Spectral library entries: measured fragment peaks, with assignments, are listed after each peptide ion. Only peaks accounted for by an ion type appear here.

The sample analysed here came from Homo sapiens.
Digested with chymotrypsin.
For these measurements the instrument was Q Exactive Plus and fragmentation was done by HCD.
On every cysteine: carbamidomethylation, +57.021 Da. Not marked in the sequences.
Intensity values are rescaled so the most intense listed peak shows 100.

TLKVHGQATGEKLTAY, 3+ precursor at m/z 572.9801
* (101.071, 7) [Q immonium]
* (110.071, 6) [H immonium]
* (136.075, 19) [Y immonium]
* (145.097, 8) [internal-AT-CO]
* (173.092, 11) [internal-AT]
* (182.081, 43) [y1]
* (187.144, 100) [a2]
* (215.139, 21) [b2]
* (253.117, 13) [y2]
* (382.724, 10) [b7²⁺]
* (418.240, 7) [b8²⁺]
* (442.301, 6) [b4]
* (567.310, 8) [parent-NH3³⁺]
* (579.362, 9) [b5]
* (625.844, 11) [b12²⁺]
* (638.313, 7) [y12²⁺]
* (673.384, 8) [b13-H2O²⁺]
* (682.384, 8) [b13²⁺]
* (751.899, 21) [y14²⁺]
* (768.427, 7) [b15²⁺]
* (781.409, 11) [y7]
* (882.456, 7) [y8]
* (1122.584, 7) [b11]
Chance of being right: 0.99

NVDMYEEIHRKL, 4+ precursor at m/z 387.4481
* (102.055, 10) [E immonium]
* (104.053, 7) [M immonium]
* (110.072, 7) [H immonium]
* (132.102, 6) [y1]
* (136.076, 100) [Y immonium]
* (186.124, 15) [a2]
* (214.119, 30) [b2]
* (265.118, 6) [internal-YE-CO]
* (277.182, 14) [y4²⁺]
* (293.114, 7) [internal-YE]
* (329.145, 42) [b3]
* (333.724, 12) [y5²⁺]
* (398.246, 9) [y6²⁺]
* (416.298, 10) [y3]
* (453.761, 33) [y7-H2O²⁺]
* (462.766, 21) [y7²⁺]
* (544.298, 24) [y8²⁺]
* (553.356, 23) [y4]
* (666.444, 8) [y5]
* (795.485, 5) [y6]
Chance of being right: 0.99

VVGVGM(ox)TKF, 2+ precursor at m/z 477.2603
* (120.081, 6) [F immonium]
* (129.102, 22) [internal-VG-CO]
* (157.097, 4) [internal-VG]
* (166.086, 4) [y1]
* (171.149, 100) [a2]
* (199.144, 27) [b2]
* (212.140, 3) [internal-TK-H2O]
* (214.118, 3) [internal-GVG]
* (230.150, 11) [internal-TK]
* (256.165, 10) [b3]
* (294.181, 7) [y2]
* (306.111, 3) [internal-GM(ox)T]
* (361.154, 5) [internal-GVGM(ox)]
* (395.229, 6) [y3]
* (434.208, 2) [internal-GM(ox)TK]
* (535.288, 6) [y5-CH4SO]
* (599.286, 16) [y5]
* (691.378, 33) [y7-CH4SO]
* (698.356, 4) [y6]
* (737.361, 3) [y7-H2O]
* (755.374, 63) [y7]
* (790.445, 5) [y8-CH4SO]
* (854.443, 9) [y8]
Chance of being right: 0.99

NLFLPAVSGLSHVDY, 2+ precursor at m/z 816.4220
* (120.081, 74) [F immonium]
* (169.097, 6) [internal-PA]
* (200.139, 45) [a2]
* (228.134, 46) [b2]
* (261.159, 6) [internal-LF]
* (347.207, 8) [a3]
* (357.190, 5) [b3-H2O]
* (358.175, 6) [b3-NH3]
* (375.202, 100) [b3]
* (533.235, 9) [y4]
* (572.787, 5) [y11²⁺]
* (620.268, 8) [y5]
* (790.374, 5) [y7]
* (877.403, 12) [y8]
* (1144.561, 50) [y11]
* (1257.643, 7) [y12]
* (1258.652, 8) [y12 M+1]
Chance of being right: 0.99

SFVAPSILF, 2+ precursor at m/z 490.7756
* (120.081, 100) [F immonium]
* (166.086, 93) [y1]
* (167.081, 8) [internal-PS-H2O]
* (185.092, 13) [internal-PS]
* (207.112, 55) [a2]
* (235.107, 37) [b2]
* (238.118, 8) [internal-APS-H2O]
* (256.128, 6) [internal-APS]
* (279.170, 23) [y2]
* (280.165, 26) [internal-PSI-H2O]
* (298.175, 22) [internal-PSI]
* (316.164, 4) [b3-H2O]
* (334.175, 38) [b3]
* (369.212, 5) [internal-APSI]
* (387.202, 8) [b4-H2O]
* (405.212, 27) [b4]
* (411.260, 9) [internal-PSIL]
* (571.285, 9) [b6-H2O]
* (576.339, 5) [y5]
* (589.298, 7) [b6]
* (684.371, 10) [b7-H2O]
* (702.380, 5) [b7]
Chance of being right: 0.99